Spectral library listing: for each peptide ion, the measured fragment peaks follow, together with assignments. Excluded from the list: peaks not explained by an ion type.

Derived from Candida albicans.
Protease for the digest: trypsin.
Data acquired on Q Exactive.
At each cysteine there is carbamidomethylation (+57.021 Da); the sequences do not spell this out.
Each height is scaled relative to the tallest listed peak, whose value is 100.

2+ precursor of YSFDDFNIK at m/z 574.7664
<pre>
86.097 (100) [L/I immonium]
129.103 (46) [y1-H2O]
136.076 (43) [Y immonium]
120.081 (31) [F immonium]
84.082 (29) [K-NH3 immonium]
147.113 (16) [y1]
223.108 (14) [a2]
228.134 (14) [internal-NI]
130.086 (10) [y1-NH3]
751.368 (9) [y6]
898.424 (9) [y7]
207.114 (6) [internal-SF-CO]
521.309 (5) [y4]
985.461 (5) [y8]
260.197 (5) [y2]
200.139 (4) [internal-NI-CO]
87.056 (4) [N immonium]
251.104 (4) [b2]
636.329 (3) [y5]
235.109 (2) [internal-SF]
</pre>
Est. probability: 0.99

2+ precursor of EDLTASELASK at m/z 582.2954
<pre>
86.097 (100) [L/I immonium]
129.103 (58) [y1-H2O]
84.081 (53) [K-NH3 immonium]
705.380 (26) [y7]
245.077 (24) [b2]
102.055 (20) [a1]
84.045 (19) [E-H2O immonium]
130.087 (16) [y1-NH3]
305.182 (15) [y3]
147.113 (14) [y1]
234.145 (11) [y2]
</pre>
Est. probability: 0.99

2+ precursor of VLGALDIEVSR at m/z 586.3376
<pre>
86.097 (100) [L/I immonium]
959.517 (48) [y9]
185.165 (32) [a2]
102.055 (21) [E immonium]
84.045 (20) [E-H2O immonium]
270.181 (15) [b3]
213.159 (12) [b2]
718.370 (12) [y6]
175.119 (11) [y1]
603.344 (11) [y5]
831.451 (8) [y7]
300.155 (7) [internal-ALD]
242.150 (6) [internal-LGA]
88.040 (6) [D immonium]
341.219 (6) [b4]
</pre>
Est. probability: 0.99